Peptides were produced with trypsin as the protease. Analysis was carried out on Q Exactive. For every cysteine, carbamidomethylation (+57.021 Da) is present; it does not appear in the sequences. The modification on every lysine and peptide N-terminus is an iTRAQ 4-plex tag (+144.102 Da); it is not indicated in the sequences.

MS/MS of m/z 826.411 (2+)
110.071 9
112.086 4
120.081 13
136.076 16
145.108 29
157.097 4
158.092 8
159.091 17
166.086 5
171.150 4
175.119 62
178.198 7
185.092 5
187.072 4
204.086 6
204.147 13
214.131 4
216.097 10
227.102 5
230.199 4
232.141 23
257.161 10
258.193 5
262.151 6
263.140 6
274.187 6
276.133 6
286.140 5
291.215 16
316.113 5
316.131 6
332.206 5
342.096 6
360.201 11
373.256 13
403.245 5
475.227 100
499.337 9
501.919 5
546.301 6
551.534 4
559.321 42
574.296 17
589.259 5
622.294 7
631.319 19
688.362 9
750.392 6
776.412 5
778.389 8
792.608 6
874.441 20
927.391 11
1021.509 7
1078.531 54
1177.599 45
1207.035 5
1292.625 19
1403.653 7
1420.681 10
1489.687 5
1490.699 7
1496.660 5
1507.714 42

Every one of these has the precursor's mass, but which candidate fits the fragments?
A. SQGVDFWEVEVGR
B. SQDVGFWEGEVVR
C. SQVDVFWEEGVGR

B, which is SQDVGFWEGEVVR. Series b and y, matched ions: 11 for A, 17 for B and 7 for C.

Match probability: 0.99
What each peak is:
475.227 b3
175.119 y1
1078.531 y9
1177.599 y10
559.321 y5
145.108 intact tag
232.141 b1
874.441 y7
631.319 b5
1292.625 y11
159.091 W immonium
574.296 b4
373.256 y3
120.081 F immonium
204.147 a1
360.201 b2
1420.681 y12
257.161 y2-NH3
688.362 y6
778.389 b6
158.092 y1-NH3
1021.509 y8
1403.653 y12-NH3
750.392 a6
546.301 a4
274.187 y2
316.131 WE internal
316.113 EGE internal
332.206 a2
286.140 GEV internal
187.072 EG internal
157.097 VG internal
112.086 R-NH3 immonium